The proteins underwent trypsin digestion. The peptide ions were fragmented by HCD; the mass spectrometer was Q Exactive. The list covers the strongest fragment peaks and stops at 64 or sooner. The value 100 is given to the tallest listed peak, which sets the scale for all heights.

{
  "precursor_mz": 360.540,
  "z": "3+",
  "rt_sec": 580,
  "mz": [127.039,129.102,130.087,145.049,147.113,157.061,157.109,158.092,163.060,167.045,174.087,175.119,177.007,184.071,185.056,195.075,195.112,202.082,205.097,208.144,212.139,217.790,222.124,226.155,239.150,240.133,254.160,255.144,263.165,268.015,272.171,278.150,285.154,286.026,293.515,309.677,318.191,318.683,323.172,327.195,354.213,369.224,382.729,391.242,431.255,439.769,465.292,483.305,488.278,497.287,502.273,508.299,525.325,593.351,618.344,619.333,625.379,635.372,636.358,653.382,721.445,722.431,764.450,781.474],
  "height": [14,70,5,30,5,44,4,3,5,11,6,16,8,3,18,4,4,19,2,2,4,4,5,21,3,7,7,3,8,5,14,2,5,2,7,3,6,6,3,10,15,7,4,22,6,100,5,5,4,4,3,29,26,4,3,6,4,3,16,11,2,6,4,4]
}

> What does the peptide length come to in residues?
9 residues long.

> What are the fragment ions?
175.119 = y1 +R, 272.171 = y2 +P, 525.325 = y4 +PR, 263.165 = y4 2+, 653.382 = y5 +Q, 327.195 = y5 2+, 781.474 = y6 +K, 391.242 = y6 2+, 439.769 = y7 2+ +P, 293.515 = y7 3+, 202.082 = b2 +SN, 278.150 = b5 2+ +PKQ, 157.109 = y1-H2O, 158.092 = y1-NH3, 254.160 = y2-H2O, 255.144 = y2-NH3, 508.299 = y4-NH3, 636.358 = y5-NH3, 318.683 = y5-NH3 2+, 764.450 = y6-NH3, 382.729 = y6-NH3 2+, 431.255 = y7-NH3 2+, 488.278 = y8-NH3 2+, 184.071 = b2-H2O, 185.056 = b2-NH3, 174.087 = a2, 226.155 = internal PK, 354.213 = internal PKQ

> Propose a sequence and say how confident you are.
SNPKQPRPR
Conf.: 0.99
Other contenders: -